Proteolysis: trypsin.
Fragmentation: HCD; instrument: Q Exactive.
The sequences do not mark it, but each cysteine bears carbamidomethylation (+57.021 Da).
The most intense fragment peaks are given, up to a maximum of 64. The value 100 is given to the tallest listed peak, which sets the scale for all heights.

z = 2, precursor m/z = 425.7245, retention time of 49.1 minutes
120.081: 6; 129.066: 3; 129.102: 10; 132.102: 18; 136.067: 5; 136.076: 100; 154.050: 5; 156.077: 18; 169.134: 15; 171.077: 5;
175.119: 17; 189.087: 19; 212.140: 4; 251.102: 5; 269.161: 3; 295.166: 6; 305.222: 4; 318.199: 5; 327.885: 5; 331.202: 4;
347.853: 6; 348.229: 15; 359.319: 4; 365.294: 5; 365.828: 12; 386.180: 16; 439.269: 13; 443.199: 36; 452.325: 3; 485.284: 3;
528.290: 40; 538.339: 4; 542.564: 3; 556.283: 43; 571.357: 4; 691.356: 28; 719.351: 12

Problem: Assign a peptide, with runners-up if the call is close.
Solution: RNDGIYI [85%]

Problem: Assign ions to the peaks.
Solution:
- imm(Y), 136.076
- b5+, 556.283
- a5+, 528.290
- b4+, 443.199
- a6+, 691.356
- y1+, 132.102
- b3+, 386.180
- b6+, 719.351
- y2+, 295.166